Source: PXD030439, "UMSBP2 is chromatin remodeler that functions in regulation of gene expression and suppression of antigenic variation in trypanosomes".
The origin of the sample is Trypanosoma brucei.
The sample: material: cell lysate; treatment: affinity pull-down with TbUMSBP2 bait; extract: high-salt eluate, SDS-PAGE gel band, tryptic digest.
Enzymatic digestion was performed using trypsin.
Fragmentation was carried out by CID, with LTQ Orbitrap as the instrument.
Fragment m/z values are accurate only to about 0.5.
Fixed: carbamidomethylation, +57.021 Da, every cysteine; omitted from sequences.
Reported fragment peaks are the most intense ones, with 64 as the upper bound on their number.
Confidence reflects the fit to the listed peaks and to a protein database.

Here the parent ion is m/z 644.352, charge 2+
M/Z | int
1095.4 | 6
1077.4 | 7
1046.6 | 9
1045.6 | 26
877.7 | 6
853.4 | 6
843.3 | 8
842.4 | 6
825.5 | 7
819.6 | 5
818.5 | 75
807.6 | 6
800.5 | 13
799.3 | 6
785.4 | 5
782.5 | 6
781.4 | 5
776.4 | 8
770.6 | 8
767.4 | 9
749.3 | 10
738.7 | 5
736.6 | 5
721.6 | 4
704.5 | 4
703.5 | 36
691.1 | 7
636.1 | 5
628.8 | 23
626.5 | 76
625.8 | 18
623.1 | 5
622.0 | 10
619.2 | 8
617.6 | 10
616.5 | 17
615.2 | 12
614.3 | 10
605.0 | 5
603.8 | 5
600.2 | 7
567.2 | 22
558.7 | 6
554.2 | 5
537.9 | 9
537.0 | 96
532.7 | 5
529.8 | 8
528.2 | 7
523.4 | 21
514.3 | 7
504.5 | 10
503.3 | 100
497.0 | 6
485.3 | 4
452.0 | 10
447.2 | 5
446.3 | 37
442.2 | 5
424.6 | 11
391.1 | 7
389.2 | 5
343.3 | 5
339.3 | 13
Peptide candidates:
1. EIGGLDSIGGTLR	99%
PTMs: none; Chemical formula: C54H94N16O20; Monoisotopic mass: 1286.6830 Da; Explained intensity: 45%; Cleavages seen: 7 of 12; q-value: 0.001; Source protein: Protein phosphatase 1, regulatory subunit, putative (Tb05.29K2.820, Q57VV4); Order not fixed by the main ion series: E1-I2, G3-L5, T11-R13
Labelled peaks:
  339.3 b_4-H2O
  389.2 y_3
  442.2 a_5
  446.3 y_4
  447.2 y_4 M+1
  503.3 y_5
  523.4 y_11++
  567.2 b_6-H2O
  616.5 y_6
  703.5 y_7
  704.5 y_7 M+1
  767.4 b_8-H2O
  785.4 b_8
  800.5 y_8-H2O
  818.5 y_8
  819.6 y_8 M+1
  842.4 b_9
  1045.6 y_11
  1046.6 y_11 M+1